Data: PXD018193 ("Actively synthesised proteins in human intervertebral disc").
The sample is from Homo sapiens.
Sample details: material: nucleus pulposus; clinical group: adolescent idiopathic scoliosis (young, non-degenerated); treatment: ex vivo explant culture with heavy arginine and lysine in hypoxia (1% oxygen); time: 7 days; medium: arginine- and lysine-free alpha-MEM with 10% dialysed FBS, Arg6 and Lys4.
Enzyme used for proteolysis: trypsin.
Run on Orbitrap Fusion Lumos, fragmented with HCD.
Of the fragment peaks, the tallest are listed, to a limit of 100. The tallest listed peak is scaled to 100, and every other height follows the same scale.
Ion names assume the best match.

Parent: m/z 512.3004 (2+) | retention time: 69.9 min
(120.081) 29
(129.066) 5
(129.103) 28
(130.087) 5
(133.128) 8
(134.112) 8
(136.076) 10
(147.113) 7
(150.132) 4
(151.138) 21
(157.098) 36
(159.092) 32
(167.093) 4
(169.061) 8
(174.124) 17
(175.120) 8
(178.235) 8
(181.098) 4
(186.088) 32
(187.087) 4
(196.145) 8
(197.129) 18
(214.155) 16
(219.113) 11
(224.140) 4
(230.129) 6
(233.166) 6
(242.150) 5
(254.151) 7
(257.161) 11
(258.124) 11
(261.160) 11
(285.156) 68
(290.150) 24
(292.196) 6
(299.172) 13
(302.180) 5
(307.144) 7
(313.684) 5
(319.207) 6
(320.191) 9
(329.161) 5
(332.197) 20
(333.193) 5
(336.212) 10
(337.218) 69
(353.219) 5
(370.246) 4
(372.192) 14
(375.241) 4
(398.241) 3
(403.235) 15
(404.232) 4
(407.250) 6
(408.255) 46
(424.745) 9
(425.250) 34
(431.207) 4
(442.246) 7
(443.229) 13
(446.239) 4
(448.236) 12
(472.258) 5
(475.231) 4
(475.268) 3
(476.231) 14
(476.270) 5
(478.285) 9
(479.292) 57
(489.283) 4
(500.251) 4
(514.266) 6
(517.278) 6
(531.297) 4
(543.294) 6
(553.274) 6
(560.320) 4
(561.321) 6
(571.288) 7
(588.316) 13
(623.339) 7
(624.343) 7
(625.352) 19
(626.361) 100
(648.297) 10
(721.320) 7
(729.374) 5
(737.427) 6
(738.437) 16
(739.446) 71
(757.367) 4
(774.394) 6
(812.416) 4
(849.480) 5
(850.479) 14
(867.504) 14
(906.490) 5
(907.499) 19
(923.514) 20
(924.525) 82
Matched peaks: [(151.138, "y1 +K(+4.03)"), (337.218, "y2 +W"), (408.255, "y3 +A"), (479.292, "y4 +A"), (626.361, "y5 +F"), (313.684, "y5^2"), (739.446, "y6 +I"), (867.504, "y7 +Q"), (924.525, "y8 +G"), (157.098, "b2 +VG"), (285.156, "b3 +Q"), (398.241, "b4 +I"), (133.128, "y1-H2O"), (134.112, "y1-NH3"), (319.207, "y2-H2O"), (320.191, "y2-NH3"), (850.479, "y7-NH3"), (907.499, "y8-NH3"), (129.103, "a2"), (257.161, "a3"), (370.246, "a4"), (186.088, "internal GQ"), (214.155, "internal QI-CO"), (219.113, "internal FA"), (230.129, "internal AW-CO"), (233.166, "internal IF-CO"), (242.150, "internal QI"), (258.124, "internal AW"), (261.160, "internal IF"), (290.150, "internal FAA"), (299.172, "internal GQI"), (329.161, "internal AAW"), (332.197, "internal IFA"), (403.235, "internal IFAA"), (446.239, "internal GQIF"), (476.231, "internal FAAW"), (120.081, "immonium F"), (159.092, "immonium W")]
Suggested sequence: VGQIFAAWK(+4.03)
ID confidence: 0.99
Molecular formula: C50H70[2H]4N12O11; Theoretical neutral mass: 1022.5851 Da; Bonds covered: 8 of 8; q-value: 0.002; Stretches of unproven order: none